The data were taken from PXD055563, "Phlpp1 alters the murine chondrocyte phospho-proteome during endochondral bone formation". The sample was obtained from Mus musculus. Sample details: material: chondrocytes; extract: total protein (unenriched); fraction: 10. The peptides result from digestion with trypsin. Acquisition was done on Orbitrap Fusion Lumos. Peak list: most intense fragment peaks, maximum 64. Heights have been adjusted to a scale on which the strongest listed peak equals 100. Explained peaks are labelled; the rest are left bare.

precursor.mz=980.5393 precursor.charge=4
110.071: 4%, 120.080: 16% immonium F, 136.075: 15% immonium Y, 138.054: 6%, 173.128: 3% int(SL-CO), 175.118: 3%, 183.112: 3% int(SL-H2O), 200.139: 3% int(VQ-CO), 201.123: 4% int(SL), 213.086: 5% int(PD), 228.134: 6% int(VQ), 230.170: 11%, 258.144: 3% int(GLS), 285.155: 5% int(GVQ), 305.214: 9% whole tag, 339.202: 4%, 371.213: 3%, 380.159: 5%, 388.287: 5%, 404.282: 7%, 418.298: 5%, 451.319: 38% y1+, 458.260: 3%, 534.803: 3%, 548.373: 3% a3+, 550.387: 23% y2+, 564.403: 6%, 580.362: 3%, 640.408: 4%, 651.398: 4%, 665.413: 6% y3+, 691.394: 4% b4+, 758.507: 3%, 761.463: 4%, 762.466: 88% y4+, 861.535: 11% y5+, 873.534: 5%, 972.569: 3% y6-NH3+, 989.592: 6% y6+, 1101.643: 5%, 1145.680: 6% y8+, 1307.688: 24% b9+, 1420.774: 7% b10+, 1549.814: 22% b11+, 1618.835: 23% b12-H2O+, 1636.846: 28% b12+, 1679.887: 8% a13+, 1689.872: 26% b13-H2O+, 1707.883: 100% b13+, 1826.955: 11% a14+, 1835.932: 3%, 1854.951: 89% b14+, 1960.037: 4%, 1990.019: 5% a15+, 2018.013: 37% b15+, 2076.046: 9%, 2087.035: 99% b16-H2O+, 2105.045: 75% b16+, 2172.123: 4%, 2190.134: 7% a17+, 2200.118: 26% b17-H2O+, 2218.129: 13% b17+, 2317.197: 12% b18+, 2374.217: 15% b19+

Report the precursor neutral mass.
The neutral mass is 3918.128 Da, from (m/z − 1.00728) × 4.

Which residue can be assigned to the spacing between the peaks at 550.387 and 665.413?
Difference 115.026, in line with aspartate (D) (residue mass 115.027).

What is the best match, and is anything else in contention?
[TMTpro]-ASLDRPFTDLESAFYSIVGLSSLGVQVPDVK[TMTpro], 0.99